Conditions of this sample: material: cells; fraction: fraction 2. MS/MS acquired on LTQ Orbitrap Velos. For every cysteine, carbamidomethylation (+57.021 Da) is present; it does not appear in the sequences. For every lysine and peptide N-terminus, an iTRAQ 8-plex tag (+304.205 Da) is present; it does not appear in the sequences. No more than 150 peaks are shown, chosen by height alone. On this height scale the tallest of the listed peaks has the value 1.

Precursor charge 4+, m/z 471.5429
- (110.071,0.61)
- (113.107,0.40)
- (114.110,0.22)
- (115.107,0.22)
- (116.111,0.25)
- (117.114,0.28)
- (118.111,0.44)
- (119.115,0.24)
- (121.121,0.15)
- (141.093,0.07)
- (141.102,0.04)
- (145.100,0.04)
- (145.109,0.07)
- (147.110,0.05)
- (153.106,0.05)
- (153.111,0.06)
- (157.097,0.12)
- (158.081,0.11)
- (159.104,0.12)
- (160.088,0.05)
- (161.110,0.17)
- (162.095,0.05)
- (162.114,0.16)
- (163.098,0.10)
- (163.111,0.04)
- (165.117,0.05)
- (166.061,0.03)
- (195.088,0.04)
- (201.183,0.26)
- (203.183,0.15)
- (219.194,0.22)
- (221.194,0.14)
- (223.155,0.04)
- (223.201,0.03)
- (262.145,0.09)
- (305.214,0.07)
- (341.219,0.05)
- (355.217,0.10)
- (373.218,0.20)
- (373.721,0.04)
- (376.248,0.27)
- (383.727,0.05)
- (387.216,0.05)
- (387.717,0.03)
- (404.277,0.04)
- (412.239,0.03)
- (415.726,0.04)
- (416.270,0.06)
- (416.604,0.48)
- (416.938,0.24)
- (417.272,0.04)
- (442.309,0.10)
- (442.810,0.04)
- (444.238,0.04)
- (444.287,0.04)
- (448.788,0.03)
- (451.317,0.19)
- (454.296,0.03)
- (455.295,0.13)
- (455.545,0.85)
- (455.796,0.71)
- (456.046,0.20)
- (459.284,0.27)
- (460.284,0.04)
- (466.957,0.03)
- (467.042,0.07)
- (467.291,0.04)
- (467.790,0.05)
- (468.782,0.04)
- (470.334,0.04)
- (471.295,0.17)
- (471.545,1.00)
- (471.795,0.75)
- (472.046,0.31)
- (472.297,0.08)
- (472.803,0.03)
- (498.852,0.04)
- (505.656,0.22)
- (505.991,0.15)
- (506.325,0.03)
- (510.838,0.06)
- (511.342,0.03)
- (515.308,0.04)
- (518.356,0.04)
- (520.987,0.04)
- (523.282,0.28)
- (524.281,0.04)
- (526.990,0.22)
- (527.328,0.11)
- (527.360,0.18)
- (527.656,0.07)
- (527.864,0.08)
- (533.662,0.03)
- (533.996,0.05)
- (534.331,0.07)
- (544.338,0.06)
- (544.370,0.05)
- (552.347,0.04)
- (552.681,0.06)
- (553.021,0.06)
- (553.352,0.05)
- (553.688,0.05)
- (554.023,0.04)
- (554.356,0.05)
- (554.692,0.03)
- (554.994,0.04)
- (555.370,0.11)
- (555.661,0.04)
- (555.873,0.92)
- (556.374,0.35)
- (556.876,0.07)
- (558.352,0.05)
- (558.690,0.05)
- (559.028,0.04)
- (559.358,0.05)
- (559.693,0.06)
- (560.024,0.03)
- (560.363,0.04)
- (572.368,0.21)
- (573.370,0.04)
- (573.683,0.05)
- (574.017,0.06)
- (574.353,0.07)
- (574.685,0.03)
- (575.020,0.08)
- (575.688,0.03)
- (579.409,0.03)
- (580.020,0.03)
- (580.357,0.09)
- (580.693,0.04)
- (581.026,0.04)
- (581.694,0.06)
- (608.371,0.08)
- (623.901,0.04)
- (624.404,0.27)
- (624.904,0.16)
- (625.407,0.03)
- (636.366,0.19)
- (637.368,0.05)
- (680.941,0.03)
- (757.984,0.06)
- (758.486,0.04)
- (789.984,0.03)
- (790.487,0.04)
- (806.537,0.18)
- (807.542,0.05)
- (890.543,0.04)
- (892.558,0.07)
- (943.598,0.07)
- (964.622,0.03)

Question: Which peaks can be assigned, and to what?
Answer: 110.07: immonium H, 113.11: tag reporter, 114.11: tag reporter, 115.11: tag reporter, 116.11: tag reporter, 117.11: tag reporter, 118.11: tag reporter, 119.12: tag reporter, 121.12: tag reporter, 305.21: intact tag, 376.25: b1, 387.22: b4++, 387.72: b4++ 13C, 415.73: b5++, 416.60: y6+++, 416.94: y6+++ 13C, 417.27: y6+++ 13C2, 442.31: y2++, 442.81: y2++ 13C, 444.24: b6++, 451.32: y1, 454.30: y7+++, 455.55: prec-CH4SO++++, 455.80: prec-CH4SO++++ 13C, 456.05: prec-CH4SO++++ 13C2, 459.28: b2-CH4SO, 460.28: b2-CH4SO 13C, 467.04: prec-H2O++++, 467.29: prec-NH3++++, 471.55: prec++++, 471.80: prec++++ 13C, 472.05: prec++++ 13C2, 472.30: prec++++ 13C3, 498.85: y3++, 523.28: b2, 524.28: b2 13C, 527.36: y4++, 527.86: y4++ 13C, 555.87: y5++, 556.37: y5++ 13C, 556.88: y5++ 13C2, 572.37: b3-CH4SO, 573.37: b3-CH4SO 13C, 608.37: a3, 624.40: y6++, 624.90: y6++ 13C, 625.41: y6++ 13C2, 636.37: b3, 637.37: b3 13C, 680.94: y7++

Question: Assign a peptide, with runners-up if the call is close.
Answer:
- AM(ox)IHGGLKK (99%)

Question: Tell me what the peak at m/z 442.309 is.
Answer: Ion y2++ is the peak at m/z 442.309: the last 2 residues (KK), charge 2+.

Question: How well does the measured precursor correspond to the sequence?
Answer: Error in ppm: -8.8 (calculated m/z 471.5470).

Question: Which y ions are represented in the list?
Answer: y1, y2, y3, y4, y5, y6 and y7.

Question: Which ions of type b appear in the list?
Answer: b1, b2, b3, b4, b5 and b6.